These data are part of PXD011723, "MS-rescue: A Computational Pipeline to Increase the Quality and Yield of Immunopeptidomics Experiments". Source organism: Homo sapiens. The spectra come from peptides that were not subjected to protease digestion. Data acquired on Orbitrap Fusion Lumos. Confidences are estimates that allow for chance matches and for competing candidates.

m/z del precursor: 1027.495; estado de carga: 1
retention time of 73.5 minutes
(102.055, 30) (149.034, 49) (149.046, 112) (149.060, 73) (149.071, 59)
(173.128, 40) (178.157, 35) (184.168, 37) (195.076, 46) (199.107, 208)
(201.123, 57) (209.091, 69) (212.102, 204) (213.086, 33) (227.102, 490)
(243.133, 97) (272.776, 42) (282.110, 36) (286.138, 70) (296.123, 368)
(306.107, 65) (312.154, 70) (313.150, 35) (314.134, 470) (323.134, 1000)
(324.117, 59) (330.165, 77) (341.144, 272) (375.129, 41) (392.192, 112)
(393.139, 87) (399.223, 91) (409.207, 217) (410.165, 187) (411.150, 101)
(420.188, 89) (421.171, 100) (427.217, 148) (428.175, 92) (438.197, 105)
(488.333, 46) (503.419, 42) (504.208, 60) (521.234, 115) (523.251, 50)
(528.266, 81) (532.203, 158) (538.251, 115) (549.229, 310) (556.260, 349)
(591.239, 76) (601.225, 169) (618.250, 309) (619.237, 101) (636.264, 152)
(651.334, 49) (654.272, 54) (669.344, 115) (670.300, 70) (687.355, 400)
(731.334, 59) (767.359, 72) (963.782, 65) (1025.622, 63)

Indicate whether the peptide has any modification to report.
No, there is none to report.

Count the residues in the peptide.
The peptide is 9 residues long.

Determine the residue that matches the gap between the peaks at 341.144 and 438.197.
Delta = 97.053; match: proline (P) (residue mass 97.053).

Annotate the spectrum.
687.355 [y6] | 227.102 [b2 +EP] | 341.144 [b3 +N] | 438.197 [b4 +P] | 654.272 [b6 +ES] | 767.359 [b7 +L] | 243.133 [y2-H2O] | 669.344 [y6-H2O] | 420.188 [b4-H2O] | 421.171 [b4-NH3] | 549.229 [b5-H2O] | 636.264 [b6-H2O] | 102.055 [a1] | 199.107 [a2] | 313.150 [a3] | 296.123 [int PES-H2O] | 312.154 [int ESL-H2O] | 314.134 [int PES] | 330.165 [int ESL] | 427.217 [int PESL] | 428.175 [int NPES] | 556.260 [int PESLE]

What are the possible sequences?
EPNPESLEL, high

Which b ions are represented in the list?
b2, b3, b4, b6 and b7.

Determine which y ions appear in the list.
y6.

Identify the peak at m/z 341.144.
Ion b3 is the peak at m/z 341.144: the first 3 residues (EPN), charge 1+.